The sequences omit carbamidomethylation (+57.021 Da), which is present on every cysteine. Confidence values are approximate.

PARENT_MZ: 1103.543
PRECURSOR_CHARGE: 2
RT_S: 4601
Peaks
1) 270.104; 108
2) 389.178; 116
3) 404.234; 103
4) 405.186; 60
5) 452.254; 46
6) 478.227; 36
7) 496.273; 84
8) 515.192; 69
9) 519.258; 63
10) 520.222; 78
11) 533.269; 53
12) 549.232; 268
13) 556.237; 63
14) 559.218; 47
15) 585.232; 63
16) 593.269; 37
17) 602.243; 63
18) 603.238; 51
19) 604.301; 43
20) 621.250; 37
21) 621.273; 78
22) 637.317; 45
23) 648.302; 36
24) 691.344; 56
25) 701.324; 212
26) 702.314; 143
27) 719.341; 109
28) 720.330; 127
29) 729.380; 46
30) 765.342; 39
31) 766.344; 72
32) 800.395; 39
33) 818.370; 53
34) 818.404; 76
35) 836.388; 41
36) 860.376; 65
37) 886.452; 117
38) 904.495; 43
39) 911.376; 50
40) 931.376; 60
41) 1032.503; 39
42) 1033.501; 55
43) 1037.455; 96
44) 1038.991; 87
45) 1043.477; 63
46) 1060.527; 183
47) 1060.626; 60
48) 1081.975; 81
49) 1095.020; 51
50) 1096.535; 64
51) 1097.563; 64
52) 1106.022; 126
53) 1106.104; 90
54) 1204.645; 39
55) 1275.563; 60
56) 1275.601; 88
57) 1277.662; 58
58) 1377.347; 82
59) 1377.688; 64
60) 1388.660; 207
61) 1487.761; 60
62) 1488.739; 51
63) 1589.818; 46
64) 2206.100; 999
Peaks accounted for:
478.227 y4
765.342 y7
836.388 y8
1032.503 y10
1275.601 y12
1388.660 y13
1487.761 y14
549.232 b5
719.341 b7
818.404 b8
1060.527 b10
389.178 y3-H2O
818.370 y8-H2O
270.104 b3-H2O
603.238 b6-NH3
701.324 b7-H2O
702.314 b7-NH3
800.395 b8-H2O
691.344 a7
1095.020 p-NH3^2+
Likeliest peptide: TADNFAVVLENPVAESAAEMK
Confidence: highly likely, 90%
Modifications: none | Theoretical neutral mass: 2205.0623 Da | Intensity explained: 34% | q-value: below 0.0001 | From protein: Phosphatidylglycerol lysyltransferase (SAMN05444388_104400, A0A1M5N2N8) | Protein positions: 598-618 | Organism: Flavobacterium johnsoniae | Observed mass: 2205.071 Da

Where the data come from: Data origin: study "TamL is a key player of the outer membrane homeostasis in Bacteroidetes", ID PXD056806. Taxon: Flavobacterium johnsoniae. Experimental condition: medium: CYE medium. Peptides were produced with trypsin as the protease. The mass spectrometer was timsTOF Pro.